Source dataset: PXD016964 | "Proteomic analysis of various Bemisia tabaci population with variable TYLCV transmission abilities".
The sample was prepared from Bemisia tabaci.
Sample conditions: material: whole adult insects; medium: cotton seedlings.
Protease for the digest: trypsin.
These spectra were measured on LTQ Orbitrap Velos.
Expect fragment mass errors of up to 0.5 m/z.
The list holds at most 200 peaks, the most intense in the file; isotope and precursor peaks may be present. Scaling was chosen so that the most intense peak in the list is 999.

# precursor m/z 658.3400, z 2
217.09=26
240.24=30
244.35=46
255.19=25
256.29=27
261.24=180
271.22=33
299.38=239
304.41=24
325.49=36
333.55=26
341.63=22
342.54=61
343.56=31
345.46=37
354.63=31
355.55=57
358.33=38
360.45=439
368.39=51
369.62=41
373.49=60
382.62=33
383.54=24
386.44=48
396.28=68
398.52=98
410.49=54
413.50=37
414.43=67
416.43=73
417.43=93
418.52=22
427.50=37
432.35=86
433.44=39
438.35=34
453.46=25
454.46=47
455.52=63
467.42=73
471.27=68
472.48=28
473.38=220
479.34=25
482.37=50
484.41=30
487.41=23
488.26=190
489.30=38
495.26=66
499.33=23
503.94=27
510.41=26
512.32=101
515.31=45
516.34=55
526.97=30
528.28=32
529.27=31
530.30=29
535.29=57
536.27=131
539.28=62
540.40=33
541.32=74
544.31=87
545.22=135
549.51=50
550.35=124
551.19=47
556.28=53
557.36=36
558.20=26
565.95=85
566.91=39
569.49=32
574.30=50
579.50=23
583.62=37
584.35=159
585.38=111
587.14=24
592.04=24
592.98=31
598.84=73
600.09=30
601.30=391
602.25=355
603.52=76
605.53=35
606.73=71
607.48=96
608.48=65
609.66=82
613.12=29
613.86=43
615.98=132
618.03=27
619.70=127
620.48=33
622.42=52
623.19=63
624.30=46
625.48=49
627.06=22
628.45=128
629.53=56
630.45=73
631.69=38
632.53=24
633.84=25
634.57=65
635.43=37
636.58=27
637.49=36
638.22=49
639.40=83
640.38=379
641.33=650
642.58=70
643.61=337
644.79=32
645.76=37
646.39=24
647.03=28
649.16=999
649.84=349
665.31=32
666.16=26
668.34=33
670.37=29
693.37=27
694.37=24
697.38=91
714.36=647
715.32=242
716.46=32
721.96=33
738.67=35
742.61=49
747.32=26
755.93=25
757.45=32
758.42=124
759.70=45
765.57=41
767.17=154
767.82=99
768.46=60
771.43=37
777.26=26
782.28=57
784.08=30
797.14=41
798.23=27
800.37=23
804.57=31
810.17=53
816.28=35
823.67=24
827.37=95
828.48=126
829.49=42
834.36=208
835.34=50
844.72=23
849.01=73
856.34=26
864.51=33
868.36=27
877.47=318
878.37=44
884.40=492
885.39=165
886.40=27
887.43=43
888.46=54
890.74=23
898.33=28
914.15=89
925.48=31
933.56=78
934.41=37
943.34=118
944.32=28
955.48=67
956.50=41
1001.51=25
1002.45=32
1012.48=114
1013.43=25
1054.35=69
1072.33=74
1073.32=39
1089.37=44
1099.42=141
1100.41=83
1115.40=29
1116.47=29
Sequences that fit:
* TDSGAGIIIDEPK [99%]
Mods: none
Chemical formula: C56H94N14O22
Monoisotopic mass: 1314.6667 Da
Error: -1.0 ppm
Cleavages seen: 9 of 12
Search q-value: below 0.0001
Fragment matches: 488.26 y(4), 601.30 y(5), 714.36 y(6), 827.37 y(7), 884.40 y(8), 955.48 y(9), 1012.48 y(10), 1099.42 y(11), 550.35 y(11)^2, 217.09 b(2), 828.48 b(9), 943.34 b(10), 584.35 y(5)-17 or b(7)-18, 697.38 y(6)-17 or b(8)-18, 649.16 parent-18^2, 829.49 b(9) isotope, 885.39 y(8) isotope, 944.32 b(10) isotope, 956.50 y(9) isotope, 1013.43 y(10) isotope, 1100.41 y(11) isotope